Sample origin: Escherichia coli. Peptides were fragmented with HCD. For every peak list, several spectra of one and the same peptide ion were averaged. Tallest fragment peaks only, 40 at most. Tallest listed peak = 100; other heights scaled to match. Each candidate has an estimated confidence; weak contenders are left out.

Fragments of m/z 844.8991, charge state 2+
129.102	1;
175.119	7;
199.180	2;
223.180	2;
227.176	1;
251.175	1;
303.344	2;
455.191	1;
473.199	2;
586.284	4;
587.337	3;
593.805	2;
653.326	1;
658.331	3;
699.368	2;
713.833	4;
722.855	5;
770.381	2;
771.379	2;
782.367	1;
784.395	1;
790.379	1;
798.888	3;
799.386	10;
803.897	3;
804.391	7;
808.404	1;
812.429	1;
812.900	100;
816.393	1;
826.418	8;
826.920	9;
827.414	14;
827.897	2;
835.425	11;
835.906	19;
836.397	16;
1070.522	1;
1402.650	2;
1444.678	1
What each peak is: {"y1 +R": 175.119, "y4 +QQR": 587.337, "y9++": 593.805, "y10++ +E": 658.331, "y11 +E": 1444.678, "y11++": 722.855, "y12++ +P": 771.379, "y6-NH3": 812.429, "y8-NH3": 1070.522, "precursor-CH4SO++": 812.900, "precursor-H2O++": 835.906, "precursor-NH3++": 836.397}
Proposed peptides: {"M(+15.99)PEEVEELEQQRR": "99%"}
Calculated monoisotopic mass: 1687.7835 Da | Source protein: Protein translocase subunit SecA (secA, P10408) | Stretches of unproven order: V5-E9, Q10-R12